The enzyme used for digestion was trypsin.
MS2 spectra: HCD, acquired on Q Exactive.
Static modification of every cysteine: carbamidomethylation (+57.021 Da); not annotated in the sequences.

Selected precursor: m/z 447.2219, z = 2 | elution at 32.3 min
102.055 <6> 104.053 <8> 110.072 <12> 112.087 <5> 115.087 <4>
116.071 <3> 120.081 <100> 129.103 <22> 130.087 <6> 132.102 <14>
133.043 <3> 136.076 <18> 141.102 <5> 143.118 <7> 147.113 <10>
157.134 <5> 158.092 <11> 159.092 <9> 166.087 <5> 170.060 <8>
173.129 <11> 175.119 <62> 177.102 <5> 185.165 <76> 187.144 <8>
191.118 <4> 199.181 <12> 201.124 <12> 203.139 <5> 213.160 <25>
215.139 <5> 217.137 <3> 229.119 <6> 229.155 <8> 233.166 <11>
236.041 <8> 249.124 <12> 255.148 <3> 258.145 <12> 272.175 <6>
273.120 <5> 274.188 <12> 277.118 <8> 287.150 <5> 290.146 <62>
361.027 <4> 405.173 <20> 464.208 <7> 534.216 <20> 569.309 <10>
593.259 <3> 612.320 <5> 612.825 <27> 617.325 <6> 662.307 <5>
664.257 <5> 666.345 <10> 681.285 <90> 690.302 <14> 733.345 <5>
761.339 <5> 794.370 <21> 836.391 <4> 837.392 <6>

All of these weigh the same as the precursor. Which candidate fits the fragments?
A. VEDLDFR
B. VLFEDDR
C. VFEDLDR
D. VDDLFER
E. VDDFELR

Select B (VLFEDDR). b and y ions that find a matching peak: 3 for A, 7 for B, 3 for C, 2 for D and 2 for E.

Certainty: 0.99
Assigned peaks: 120.081 -> imm F, 681.285 -> y5, 185.165 -> a2, 175.119 -> y1, 290.146 -> y2, 213.160 -> b2, 794.370 -> y6, 534.216 -> y4, 405.173 -> y3, 249.124 -> internal FE-CO, 158.092 -> y1-NH3, 277.118 -> internal FE, 102.055 -> imm E, 112.087 -> imm R-NH3, 273.120 -> y2-NH3, 664.257 -> y5-NH3